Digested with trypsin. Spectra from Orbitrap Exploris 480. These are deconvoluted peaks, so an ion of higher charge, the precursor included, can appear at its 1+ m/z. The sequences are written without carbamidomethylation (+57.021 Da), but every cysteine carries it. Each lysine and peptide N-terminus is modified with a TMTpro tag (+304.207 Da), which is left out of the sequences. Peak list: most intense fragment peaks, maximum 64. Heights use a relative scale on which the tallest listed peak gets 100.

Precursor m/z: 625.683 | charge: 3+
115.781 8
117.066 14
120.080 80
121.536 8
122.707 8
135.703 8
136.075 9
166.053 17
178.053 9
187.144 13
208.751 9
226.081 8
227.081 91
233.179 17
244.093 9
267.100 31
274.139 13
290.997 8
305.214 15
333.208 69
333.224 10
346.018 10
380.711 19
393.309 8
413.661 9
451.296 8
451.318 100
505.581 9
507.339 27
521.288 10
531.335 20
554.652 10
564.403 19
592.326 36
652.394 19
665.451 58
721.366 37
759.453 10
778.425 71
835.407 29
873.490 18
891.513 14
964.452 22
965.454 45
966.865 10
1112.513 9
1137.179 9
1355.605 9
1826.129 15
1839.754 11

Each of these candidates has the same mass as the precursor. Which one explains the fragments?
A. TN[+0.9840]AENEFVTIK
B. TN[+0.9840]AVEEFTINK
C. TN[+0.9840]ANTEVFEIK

Option A, TN[+0.9840]AENEFVTIK. How many b and y ions match? 9 for A, 3 for B and 4 for C.

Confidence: 0.98
Assigned peaks:
120.080 → imm. F
305.214 → cleaved tag
333.224 → y3 2+
451.318 → y1
521.288 → b2
564.403 → y2
592.326 → b3
665.451 → y3
721.366 → b4
835.407 → b5
964.452 → b6